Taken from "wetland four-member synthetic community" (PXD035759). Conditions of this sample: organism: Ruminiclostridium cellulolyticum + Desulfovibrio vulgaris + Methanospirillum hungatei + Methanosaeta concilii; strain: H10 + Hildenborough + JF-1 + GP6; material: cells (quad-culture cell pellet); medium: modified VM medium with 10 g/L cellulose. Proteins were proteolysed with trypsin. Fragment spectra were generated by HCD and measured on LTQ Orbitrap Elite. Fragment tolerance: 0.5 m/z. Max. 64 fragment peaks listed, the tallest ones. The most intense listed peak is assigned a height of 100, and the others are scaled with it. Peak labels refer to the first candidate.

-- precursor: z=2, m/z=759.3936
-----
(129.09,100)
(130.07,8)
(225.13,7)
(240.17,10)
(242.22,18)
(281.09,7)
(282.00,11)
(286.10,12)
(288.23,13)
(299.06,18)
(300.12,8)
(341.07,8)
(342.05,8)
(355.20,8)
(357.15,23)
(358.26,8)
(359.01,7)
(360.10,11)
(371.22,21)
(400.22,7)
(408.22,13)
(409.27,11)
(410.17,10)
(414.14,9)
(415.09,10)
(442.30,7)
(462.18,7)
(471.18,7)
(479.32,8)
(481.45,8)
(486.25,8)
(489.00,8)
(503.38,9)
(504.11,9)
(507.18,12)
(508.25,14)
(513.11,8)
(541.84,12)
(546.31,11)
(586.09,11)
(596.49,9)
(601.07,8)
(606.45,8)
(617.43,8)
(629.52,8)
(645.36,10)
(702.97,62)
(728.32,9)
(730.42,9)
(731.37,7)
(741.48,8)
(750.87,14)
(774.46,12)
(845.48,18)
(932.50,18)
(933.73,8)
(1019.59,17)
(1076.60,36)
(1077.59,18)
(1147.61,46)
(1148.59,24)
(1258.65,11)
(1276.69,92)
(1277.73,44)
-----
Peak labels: 1276.69 [y12]; 702.97 [y13++]; 1147.61 [y11]; 1277.73 [y12 13C]; 1076.60 [y10]; 1148.59 [y11 13C]; 371.22 [b3]; 932.50 [y8]; 242.22 [b2]; 1077.59 [y10 13C]; 845.48 [y7]; 1019.59 [y9]; 288.23 [y2]; 774.46 [y6]; 546.31 [y4]; 1258.65 [y12-H2O]; 645.36 [y5]; 481.45 [b5-H2O]; 442.30 [b4]; 225.13 [b2-NH3]; 400.22 [y3-NH3]
Putative IDs: {"IKEAGSSAEVEELR": 0.99}
Mods: none
Elemental formula: C63H108N18O25
Monoisotopic mass: 1516.7733 Da
Precursor mass error: -0.4 ppm
Matched intensity: 50%
Cleavages seen: 11 of 13
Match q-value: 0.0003
Protein: Phenylalanine--tRNA ligase alpha subunit (pheS, B8I1X0)
Residues: 16-29
Species: Ruminiclostridium cellulolyticum
Measured neutral mass: 1516.773 Da
Order not shown by the fragments: L13-R14